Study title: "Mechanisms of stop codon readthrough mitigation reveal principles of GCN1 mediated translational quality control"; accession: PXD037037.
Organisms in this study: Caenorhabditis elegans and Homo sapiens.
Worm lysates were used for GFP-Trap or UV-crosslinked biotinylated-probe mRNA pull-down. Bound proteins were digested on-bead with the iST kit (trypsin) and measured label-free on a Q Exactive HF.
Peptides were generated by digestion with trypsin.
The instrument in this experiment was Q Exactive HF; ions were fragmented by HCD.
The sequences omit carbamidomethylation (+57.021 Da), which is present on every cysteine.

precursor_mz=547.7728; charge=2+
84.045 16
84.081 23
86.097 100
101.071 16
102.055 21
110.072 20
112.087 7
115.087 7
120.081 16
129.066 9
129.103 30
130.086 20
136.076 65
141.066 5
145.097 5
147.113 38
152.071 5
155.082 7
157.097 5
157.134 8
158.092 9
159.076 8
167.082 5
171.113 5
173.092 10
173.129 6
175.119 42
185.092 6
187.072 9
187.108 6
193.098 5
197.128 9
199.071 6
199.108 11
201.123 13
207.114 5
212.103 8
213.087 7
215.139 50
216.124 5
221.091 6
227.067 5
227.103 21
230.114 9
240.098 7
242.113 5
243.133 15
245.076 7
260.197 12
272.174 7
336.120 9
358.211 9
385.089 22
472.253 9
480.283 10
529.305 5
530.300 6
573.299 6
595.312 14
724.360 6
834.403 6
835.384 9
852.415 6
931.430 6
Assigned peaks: Imm-E-H2O = 84.045, Imm-K-NH3 = 84.081, Imm-L/I = 86.097, Imm-Q = 101.071, Imm-E = 102.055, y1-H2O = 129.103, y1-NH3 = 130.086, Imm-Y = 136.076, y1 = 147.113, int(GY-CO) = 193.098, a2 = 215.139, int(GY) = 221.091, int(EN[+0.9840]-H2O) = 227.067, b2 = 243.133, int(EN[+0.9840]) = 245.076, y2 = 260.197, int(N[+0.9840]GY) = 336.120, y4 = 480.283, y5 = 595.312, y6 = 724.360, y7-H2O = 834.403, y7-NH3 = 835.384, y7 = 852.415
Rank 1: LEQEN[+0.9840]GYLK (very strong)
Calculated mass: 1093.5292 Da | Backbone bonds with an ion: 6 of 8 | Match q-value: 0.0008 | Protein match: AMPK1_CBM domain-containing protein (CELE_F46H5.7, H2L049) | Protein positions: 339-347 | Measured neutral mass: 1093.531 Da | Order taken from the database: L1-E2, G6-Y7